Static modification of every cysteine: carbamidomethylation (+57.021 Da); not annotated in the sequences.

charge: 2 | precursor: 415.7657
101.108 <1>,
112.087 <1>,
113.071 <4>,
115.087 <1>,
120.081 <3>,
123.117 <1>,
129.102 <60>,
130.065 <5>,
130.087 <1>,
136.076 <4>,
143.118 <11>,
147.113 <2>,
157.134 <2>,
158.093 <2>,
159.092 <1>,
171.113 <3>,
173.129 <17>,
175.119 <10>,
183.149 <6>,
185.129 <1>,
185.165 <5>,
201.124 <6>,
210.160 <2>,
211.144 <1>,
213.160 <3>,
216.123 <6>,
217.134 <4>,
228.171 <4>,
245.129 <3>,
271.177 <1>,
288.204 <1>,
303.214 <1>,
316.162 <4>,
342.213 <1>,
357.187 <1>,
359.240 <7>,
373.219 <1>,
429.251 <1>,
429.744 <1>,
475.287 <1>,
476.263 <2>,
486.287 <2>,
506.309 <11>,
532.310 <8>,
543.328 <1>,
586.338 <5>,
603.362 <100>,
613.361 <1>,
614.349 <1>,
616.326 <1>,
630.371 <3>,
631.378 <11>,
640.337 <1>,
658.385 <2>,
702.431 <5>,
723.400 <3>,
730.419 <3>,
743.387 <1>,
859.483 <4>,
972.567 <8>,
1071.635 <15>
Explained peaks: [(101.108, "a1"), (112.087, "immonium R-NH3"), (120.081, "immonium F"), (157.134, "internal AL-CO"), (158.093, "y1-NH3"), (175.119, "y1"), (185.129, "internal AL"), (210.160, "b2-H2O"), (211.144, "b2-NH3"), (217.134, "internal PF-CO"), (228.171, "b2"), (245.129, "internal PF"), (271.177, "y2-NH3"), (288.204, "y2"), (342.213, "y3-NH3"), (359.240, "y3"), (429.251, "internal PFAL"), (506.309, "y4"), (543.328, "b5"), (586.338, "y5-NH3"), (603.362, "y5"), (702.431, "y6")]
Ranking: {"KVPFALR": "high, 99%"}
Chemical formula: C40H67N11O8 | Precursor mass error: -0.7 ppm | Explained intensity: 44% | Backbone bonds with an ion: 6 of 6 | Taxon: Trypanosoma brucei | Observed mass: 829.517 Da | Stretches of unproven order: none

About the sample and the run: The sample material stems from Trypanosoma brucei. Proteolytic enzyme: trypsin. Measured on Q Exactive. These are deconvoluted peaks, so an ion of higher charge, the precursor included, can appear at its 1+ m/z.